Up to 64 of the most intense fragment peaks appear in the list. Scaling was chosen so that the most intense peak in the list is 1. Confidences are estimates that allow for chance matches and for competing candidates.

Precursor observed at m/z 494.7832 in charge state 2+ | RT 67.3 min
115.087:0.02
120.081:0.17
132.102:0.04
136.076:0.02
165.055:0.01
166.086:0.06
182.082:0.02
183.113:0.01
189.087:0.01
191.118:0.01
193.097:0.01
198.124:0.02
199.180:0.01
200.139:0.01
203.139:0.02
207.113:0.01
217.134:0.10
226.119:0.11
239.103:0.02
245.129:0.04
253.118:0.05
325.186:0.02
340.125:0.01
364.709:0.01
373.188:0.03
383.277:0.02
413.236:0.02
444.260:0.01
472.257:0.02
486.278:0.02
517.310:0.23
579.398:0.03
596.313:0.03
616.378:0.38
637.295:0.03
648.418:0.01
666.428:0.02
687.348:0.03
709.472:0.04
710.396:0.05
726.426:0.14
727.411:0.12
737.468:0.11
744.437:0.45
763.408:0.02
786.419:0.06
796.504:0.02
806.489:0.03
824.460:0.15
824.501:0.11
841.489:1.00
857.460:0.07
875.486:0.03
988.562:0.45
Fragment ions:
  120.081 F immonium
  132.102 y1
  198.124 int(PQ-CO)
  203.139 y2
  217.134 a2
  226.119 int(PQ)
  245.129 b2
  325.186 int(PQV)
  373.188 b3
  444.260 a4
  472.257 b4
  517.310 y5
  616.378 y6
  726.426 y7-H2O
  727.411 y7-NH3
  744.437 y7
  786.419 b7
  824.460 y8-NH3
  841.489 y8
  857.460 b8
  988.562 precursor
Best candidate: FPQVGRTAL [99%]
Modified residues: none
Molecular formula: C45H73N13O12
Share of listed intensity explained: 80%
Backbone bonds with an ion: 6 of 8
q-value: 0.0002
Stretches of unproven order: G5-T7

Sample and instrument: Sample species: Homo sapiens. Conditions of this sample: material: primary tumor tissue (colon); clinical group: colorectal adenocarcinoma; extract: HLA class I peptides (W6/32 immunoprecipitation). These are peptides measured without any protease digest. Mass spectrometer used: Orbitrap Ascend.